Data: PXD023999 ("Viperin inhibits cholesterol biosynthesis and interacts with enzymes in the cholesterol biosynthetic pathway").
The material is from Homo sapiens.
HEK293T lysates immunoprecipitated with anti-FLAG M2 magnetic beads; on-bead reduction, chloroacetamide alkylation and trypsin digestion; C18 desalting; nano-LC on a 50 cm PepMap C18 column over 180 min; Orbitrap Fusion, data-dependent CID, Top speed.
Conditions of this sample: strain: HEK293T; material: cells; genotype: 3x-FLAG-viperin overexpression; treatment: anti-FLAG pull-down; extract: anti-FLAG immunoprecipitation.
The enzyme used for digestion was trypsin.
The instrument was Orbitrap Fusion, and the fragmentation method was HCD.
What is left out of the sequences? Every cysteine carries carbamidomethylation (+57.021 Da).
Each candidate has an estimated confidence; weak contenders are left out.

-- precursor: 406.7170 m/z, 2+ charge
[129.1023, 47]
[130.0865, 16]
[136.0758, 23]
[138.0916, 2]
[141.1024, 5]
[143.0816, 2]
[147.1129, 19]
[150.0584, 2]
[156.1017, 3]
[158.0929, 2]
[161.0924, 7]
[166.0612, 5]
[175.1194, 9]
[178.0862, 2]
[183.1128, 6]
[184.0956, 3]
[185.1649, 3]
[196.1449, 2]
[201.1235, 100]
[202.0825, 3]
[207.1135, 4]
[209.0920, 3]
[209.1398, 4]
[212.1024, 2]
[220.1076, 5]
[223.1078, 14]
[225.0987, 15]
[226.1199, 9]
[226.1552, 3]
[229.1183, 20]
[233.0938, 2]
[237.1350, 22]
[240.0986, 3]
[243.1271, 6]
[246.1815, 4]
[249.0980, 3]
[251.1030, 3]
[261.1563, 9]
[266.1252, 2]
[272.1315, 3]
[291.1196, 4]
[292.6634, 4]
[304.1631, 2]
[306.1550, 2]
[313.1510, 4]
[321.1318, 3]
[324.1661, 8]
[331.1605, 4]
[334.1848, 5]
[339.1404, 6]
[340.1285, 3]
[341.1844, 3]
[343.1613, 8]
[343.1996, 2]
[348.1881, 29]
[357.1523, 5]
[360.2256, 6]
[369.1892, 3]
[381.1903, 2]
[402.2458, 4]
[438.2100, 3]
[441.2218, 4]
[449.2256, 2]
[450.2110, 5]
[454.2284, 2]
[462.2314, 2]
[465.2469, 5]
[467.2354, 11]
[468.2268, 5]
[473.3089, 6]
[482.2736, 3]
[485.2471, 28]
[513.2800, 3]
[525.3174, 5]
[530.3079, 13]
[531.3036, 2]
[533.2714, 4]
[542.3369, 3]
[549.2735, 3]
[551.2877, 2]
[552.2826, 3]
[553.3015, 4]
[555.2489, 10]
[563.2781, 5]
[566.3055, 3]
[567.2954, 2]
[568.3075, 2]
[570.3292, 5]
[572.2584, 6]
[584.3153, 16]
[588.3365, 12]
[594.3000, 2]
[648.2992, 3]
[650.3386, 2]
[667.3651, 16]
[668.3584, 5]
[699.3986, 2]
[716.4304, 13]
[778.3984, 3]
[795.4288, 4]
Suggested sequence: DLVHSNK (confidence 0.99)
Monoisotopic mass: 811.4188 Da; Error: +0.8 ppm; Bonds covered: 5 of 6; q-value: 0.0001; Organism: Homo sapiens; Order taken from the database: D1-L2
Peak annotations: 147.1129 (y1), 261.1563 (y2), 348.1881 (y3), 485.2471 (y4), 243.1271 (y4^2), 584.3153 (y5), 292.6634 (y5^2), 229.1183 (b2), 465.2469 (b4), 552.2826 (b5), 129.1023 (y1-H2O), 130.0865 (y1-NH3), 331.1605 (y3-NH3), 467.2354 (y4-H2O), 566.3055 (y5-H2O), 201.1235 (a2), 306.1550 (int VHS-H2O), 321.1318 (int HSN-H2O), 324.1661 (int VHS), 339.1404 (int HSN), 438.2100 (int VHSN)